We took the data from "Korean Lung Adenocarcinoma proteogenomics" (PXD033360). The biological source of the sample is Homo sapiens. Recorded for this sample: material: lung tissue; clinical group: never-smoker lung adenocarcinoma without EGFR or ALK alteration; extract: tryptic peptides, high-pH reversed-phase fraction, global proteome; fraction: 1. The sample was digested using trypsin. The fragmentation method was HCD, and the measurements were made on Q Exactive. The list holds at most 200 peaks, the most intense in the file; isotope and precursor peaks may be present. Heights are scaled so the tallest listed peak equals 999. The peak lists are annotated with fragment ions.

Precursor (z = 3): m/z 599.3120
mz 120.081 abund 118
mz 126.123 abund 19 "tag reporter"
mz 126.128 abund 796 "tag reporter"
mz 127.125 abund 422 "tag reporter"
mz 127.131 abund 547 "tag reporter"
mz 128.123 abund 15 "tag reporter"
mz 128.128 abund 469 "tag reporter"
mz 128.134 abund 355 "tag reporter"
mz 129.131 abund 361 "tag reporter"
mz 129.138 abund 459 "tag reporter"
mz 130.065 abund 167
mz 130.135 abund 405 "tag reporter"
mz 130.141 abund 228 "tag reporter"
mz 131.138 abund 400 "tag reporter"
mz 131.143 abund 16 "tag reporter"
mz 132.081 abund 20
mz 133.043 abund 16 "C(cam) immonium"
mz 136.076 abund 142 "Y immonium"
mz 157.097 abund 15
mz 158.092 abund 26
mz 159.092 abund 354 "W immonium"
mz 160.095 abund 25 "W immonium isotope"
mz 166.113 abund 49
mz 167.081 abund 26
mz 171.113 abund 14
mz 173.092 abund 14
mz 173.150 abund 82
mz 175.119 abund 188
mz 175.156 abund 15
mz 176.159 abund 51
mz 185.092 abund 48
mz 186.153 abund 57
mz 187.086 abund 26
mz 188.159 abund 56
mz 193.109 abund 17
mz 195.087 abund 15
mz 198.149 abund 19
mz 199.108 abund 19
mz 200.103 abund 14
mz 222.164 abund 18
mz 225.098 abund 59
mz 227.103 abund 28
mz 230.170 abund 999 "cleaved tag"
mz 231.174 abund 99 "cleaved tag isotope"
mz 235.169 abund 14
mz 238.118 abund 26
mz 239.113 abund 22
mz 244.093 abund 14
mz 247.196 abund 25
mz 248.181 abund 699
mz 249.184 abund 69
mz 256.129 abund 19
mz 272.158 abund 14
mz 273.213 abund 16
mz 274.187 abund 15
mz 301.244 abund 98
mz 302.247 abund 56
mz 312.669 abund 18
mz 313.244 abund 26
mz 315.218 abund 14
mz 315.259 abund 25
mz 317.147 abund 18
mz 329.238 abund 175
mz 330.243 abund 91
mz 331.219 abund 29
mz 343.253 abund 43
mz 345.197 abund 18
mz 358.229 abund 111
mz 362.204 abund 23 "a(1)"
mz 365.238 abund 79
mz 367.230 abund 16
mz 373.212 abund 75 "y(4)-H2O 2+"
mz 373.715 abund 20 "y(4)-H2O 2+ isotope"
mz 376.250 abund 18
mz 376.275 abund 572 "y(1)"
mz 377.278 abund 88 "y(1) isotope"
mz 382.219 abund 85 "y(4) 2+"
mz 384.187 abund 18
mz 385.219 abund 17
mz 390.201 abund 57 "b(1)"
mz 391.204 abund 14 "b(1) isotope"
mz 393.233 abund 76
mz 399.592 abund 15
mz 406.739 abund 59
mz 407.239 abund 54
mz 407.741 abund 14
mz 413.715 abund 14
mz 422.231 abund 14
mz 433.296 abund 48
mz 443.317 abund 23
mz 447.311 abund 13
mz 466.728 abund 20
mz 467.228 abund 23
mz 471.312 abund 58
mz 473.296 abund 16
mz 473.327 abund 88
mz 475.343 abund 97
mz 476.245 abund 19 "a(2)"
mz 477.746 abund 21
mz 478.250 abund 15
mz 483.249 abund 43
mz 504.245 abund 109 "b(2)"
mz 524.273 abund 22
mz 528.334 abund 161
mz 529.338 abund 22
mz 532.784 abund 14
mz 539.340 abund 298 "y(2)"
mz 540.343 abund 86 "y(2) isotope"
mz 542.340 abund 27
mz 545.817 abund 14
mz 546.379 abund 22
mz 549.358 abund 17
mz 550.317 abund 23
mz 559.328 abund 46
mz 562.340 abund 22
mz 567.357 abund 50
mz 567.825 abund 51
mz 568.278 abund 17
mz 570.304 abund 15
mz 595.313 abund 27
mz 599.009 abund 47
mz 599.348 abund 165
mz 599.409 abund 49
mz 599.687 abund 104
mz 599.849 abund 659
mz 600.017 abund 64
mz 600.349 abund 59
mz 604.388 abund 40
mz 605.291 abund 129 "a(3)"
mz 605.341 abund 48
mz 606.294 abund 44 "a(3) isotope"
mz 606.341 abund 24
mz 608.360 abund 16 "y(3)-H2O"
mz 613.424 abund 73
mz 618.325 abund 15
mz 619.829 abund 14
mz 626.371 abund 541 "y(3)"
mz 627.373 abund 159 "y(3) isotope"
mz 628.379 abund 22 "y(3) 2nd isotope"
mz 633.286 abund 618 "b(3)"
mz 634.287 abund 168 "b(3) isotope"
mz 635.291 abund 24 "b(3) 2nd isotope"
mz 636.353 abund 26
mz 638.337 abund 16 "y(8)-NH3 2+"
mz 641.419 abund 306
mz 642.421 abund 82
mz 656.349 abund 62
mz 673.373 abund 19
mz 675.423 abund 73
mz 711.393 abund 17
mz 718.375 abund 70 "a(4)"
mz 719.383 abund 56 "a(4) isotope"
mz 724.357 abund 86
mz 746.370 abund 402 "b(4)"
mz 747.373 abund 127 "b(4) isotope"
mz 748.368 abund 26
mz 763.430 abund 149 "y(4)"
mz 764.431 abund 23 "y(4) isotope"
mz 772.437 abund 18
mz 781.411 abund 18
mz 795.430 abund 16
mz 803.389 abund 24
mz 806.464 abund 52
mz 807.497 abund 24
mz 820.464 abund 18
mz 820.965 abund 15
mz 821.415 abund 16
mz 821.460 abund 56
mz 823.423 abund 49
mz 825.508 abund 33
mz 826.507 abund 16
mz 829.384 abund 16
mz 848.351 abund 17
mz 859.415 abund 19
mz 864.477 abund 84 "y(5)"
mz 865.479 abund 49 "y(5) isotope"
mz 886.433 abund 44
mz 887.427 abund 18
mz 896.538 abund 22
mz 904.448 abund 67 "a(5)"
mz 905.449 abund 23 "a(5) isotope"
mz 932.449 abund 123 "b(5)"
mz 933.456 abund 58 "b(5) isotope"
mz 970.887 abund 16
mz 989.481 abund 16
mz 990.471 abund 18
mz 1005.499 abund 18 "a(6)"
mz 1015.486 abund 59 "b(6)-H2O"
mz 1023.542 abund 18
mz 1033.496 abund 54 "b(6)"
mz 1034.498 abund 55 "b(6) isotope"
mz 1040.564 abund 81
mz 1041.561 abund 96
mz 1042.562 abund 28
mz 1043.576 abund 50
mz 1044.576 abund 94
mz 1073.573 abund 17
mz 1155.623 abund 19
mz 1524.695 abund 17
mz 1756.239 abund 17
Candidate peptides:
#1 [TMT6plex]-C[Carbamidomethyl]NEIWTHSYK[TMT6plex] [99%]
Mods: a TMT 6/10/11-plex tag on the N-terminus, carbamidomethylation on C1 and a TMT 6/10/11-plex tag on K10 | Calculated monoisotopic mass: 1794.9129 Da | Intensity explained: 60% | Cleavages seen: 9 of 9 | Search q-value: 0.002 | Protein: Folate receptor alpha (FOLR1, P15328) | Species: Homo sapiens | Measured neutral mass: 1794.914 Da | Specificity: one end was not made by the enzyme | Stretches of unproven order: none